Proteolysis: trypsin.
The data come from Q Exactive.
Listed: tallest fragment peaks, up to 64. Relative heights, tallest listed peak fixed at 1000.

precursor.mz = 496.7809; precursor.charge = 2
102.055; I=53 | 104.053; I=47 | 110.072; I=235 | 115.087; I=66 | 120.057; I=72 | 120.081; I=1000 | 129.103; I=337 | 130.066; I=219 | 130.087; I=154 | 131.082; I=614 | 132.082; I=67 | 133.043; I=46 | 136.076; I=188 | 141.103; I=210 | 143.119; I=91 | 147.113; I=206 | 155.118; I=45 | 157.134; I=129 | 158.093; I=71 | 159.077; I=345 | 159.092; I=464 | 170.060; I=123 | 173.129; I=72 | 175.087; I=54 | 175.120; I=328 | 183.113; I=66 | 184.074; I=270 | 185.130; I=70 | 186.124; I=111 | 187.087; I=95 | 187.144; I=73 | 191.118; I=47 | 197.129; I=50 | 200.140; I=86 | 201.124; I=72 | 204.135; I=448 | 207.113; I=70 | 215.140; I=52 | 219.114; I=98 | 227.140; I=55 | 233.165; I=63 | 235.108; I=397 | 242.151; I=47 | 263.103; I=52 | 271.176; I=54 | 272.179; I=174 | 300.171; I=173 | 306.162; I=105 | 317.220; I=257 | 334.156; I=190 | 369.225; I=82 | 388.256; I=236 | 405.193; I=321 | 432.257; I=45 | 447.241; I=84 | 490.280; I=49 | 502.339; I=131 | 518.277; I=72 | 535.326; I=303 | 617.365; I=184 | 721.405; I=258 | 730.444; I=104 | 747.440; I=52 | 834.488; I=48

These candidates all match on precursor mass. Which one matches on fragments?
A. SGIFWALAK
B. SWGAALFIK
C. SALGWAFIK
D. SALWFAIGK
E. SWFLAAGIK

It's D: SALWFAIGK. Matched fragment ions of the b and y series: 1 for A, 1 for B, 4 for C, 8 for D and 3 for E.

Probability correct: 99%
Matched peaks:
120.08 → Imm-F
129.10 → y1-H2O
130.09 → y1-NH3
131.08 → a2
147.11 → y1
157.13 → int(AL-CO)
159.08 → b2
159.09 → Imm-W
185.13 → int(AL)
186.12 → y2-H2O
191.12 → int(FA-CO)
204.14 → y2
219.11 → int(FA)
242.15 → int(AIG)
272.18 → int(LW-CO)
300.17 → int(LW)
306.16 → int(WF-CO)
317.22 → y3
334.16 → int(WF)
388.26 → y4
405.19 → int(WFA)
447.24 → int(LWF)
518.28 → int(ALWF)
535.33 → y5
721.41 → y6
834.49 → y7